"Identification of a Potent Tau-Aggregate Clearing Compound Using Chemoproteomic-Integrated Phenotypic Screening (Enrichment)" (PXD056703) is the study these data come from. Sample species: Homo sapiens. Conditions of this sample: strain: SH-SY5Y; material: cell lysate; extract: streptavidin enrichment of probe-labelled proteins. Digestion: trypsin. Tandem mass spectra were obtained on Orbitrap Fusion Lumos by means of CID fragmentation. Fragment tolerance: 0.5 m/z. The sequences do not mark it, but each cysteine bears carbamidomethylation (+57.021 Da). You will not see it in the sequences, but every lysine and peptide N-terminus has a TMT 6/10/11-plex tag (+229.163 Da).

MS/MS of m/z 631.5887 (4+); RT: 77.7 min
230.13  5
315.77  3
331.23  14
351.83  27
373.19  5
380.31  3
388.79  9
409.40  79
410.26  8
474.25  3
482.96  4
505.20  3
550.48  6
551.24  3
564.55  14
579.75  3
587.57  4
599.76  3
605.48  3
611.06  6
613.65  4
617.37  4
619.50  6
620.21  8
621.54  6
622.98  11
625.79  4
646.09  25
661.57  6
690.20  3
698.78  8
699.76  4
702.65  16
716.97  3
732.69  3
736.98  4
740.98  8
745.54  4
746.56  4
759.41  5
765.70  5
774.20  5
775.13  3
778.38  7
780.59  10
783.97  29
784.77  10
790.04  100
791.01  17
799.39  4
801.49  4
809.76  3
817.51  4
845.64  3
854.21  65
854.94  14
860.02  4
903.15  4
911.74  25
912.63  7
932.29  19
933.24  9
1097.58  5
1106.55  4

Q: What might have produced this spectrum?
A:
- KDDFYYLSQEDKER - 99%

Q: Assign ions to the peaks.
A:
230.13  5 ?
315.77  3 ?
331.23  14 y(3) 2+
351.83  27 b(2) 2+
373.19  5 ?
380.31  3 ?
388.79  9 y(4) 2+
409.40  79 b(3) 2+
410.26  8 ?
474.25  3 ?
482.96  4 ?
505.20  3 ?
550.48  6 ?
551.24  3 ?
564.55  14 b(5) 2+
579.75  3 ?
587.57  4 b(1)
599.76  3 ?
605.48  3 ?
611.06  6 ?
613.65  4 ?
617.37  4 y(8) 2+
619.50  6 ?
620.21  8 ?
621.54  6 ?
622.98  11 ?
625.79  4 ?
646.09  25 b(6) 2+
661.57  6 y(3)
690.20  3 ?
698.78  8 ?
699.76  4 ?
702.65  16 b(7) 2+ or b(2)
716.97  3 ?
732.69  3 ?
736.98  4 ?
740.98  8 ?
745.54  4 ?
746.56  4 ?
759.41  5 y(4)-NH3
765.70  5 ?
774.20  5 ?
775.13  3 ?
778.38  7 ?
780.59  10 y(10) 2+
783.97  29 b(13) 3+
784.77  10 ?
790.04  100 ?
791.01  17 ?
799.39  4 ?
801.49  4 ?
809.76  3 ?
817.51  4 b(3)
845.64  3 ?
854.21  65 y(11) 2+
854.94  14 ?
860.02  4 ?
903.15  4 ?
911.74  25 y(12) 2+
912.63  7 ?
932.29  19 b(11) 2+
933.24  9 ?
1097.58  5 ?
1106.55  4 ?

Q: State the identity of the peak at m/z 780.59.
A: The peak at m/z 780.59 belongs to y(10) 2+, i.e. the last 10 residues (YYLSQEDKER), charge 2+.

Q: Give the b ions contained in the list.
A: b1, b2, b3, b5, b6, b11 and b13.

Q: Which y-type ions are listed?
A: y3, y4, y8, y10, y11 and y12.